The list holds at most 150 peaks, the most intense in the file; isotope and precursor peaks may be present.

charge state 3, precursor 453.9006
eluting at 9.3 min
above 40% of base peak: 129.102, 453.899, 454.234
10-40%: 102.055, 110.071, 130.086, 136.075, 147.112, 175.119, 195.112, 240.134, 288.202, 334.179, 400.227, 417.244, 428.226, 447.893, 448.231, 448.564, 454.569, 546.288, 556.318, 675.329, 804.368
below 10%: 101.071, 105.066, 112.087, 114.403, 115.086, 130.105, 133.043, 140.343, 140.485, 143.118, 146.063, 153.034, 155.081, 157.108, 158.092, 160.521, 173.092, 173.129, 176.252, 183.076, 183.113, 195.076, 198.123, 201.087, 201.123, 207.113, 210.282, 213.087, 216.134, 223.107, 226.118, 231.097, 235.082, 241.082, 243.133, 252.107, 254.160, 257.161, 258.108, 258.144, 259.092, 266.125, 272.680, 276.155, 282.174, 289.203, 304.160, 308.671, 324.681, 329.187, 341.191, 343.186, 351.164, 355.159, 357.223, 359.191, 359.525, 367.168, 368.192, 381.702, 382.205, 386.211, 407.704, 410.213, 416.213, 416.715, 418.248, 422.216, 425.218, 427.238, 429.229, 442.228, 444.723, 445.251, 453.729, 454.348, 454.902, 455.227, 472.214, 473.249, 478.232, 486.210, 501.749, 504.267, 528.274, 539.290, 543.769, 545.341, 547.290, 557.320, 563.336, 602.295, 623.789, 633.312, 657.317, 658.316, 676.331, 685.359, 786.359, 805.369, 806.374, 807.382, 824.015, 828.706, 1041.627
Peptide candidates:
* RPSSKEEEELR (prob. 99%)
PTMs: none
Formula: C55H94N18O22
Calculated mass: 1358.6790 Da
Share of listed intensity explained: 44%
Cleavages seen: 10 of 10
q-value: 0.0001
Source protein: Filamin-A-like (LOC116305872, A0A6P8IWE9)
Location: 2009-2019
Order not shown by the fragments: none
Annotation: E immonium (102.06), R-NH3 immonium (112.09), y1-H2O (157.11), y1-NH3 (158.09), y1 (175.12), b2 (254.16), y2 (288.20), y2 iso1 (289.20), b6-H2O^2 (334.18), b3 (341.19), b6^2 (343.19), a4 (400.23), b7^2 (407.70), b4-H2O (410.21), y3 (417.24), y3 iso1 (418.25), b4 (428.23), b4 iso1 (429.23), precursor-H2O^3 (447.89), precursor^3 (453.90), precursor^3 iso1 (454.23), precursor^3 iso2 (454.57), precursor^3 iso3 (454.90), y4-H2O (528.27), b5-NH3 (539.29), y4 (546.29), y4 iso1 (547.29), b5 (556.32), b5 iso1 (557.32), y10^2 (602.30), y5-H2O (657.32), y5-H2O iso1 (658.32), y5 (675.33), y5 iso1 (676.33), b6 (685.36), y6-H2O (786.36), y6 (804.37), y6 iso1 (805.37), y6 iso2 (806.37), y6 iso3 (807.38)

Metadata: Material from Actinia fragacea was analysed. Conditions of this sample: material: nematocysts; extract: SDT buffer protein extract, trypsin digest. Peptides were produced with trypsin as the protease. Instrument for these spectra: Q Exactive HF.